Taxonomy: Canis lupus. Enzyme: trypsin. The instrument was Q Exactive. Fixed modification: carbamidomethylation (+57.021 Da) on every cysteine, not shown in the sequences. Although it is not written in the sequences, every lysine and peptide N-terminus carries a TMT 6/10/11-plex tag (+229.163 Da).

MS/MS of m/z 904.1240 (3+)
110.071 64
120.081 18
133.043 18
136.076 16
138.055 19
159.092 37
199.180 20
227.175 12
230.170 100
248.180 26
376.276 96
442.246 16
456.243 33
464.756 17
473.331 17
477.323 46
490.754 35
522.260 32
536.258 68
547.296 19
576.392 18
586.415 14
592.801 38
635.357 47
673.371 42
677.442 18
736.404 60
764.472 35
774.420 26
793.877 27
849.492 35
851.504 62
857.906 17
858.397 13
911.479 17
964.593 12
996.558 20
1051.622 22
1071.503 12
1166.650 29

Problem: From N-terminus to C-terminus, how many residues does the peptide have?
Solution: The peptide is 19 residues long.

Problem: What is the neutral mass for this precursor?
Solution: Evaluating 3 × (m/z − 1.00728) gives 2709.350 Da.

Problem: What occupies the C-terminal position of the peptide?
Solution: Lysine [K].

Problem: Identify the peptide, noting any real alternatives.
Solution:
#1 LQSDTHCLWTDQFLTGSDK (prob. 99%)

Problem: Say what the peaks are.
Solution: 376.276 is y1 +K, 635.357 is y4 +GSD, 736.404 is y5 +T, 849.492 is y6 +L, 996.558 is y7 +F, 673.371 is b4, 774.420 is b5 +T, 911.479 is b6 +H, 456.243 is b6++, 1071.503 is b7 +C, 536.258 is b7++, 592.801 is b8++ +L, 793.877 is b11++ +WTD, 857.906 is b12++ +Q, 110.071 is imm. H, 120.081 is imm. F, 133.043 is imm. C(cam), 159.092 is imm. W, 230.170 is tag ion